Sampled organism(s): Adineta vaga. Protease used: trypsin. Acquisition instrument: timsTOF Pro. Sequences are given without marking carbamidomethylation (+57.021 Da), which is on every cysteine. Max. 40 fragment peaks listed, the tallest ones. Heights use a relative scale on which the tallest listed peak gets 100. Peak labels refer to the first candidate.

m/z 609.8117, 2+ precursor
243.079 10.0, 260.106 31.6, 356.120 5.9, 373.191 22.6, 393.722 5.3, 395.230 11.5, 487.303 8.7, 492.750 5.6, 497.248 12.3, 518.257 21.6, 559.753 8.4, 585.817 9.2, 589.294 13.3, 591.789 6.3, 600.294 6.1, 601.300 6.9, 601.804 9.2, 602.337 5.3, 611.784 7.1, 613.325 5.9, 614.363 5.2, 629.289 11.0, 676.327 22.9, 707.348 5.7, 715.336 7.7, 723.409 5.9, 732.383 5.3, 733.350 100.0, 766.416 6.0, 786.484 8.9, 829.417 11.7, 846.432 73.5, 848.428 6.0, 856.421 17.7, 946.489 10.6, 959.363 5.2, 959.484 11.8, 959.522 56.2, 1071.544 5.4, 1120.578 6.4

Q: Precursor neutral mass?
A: Multiplying (m/z − 1.00728) by 2 gives a neutral mass of 1217.609 Da.

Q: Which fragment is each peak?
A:
- y5, 518.257
- y6, 589.294
- y7, 676.327
- y8, 733.350
- y9, 846.432
- y10, 959.522
- b2, 260.106
- b3, 373.191
- y8-H2O, 715.336
- b2-NH3, 243.079
- p-NH3^2, 601.300
- p-NH3^2+i, 601.804

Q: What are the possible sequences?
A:
1) MQLLGSAGNEAK | 0.99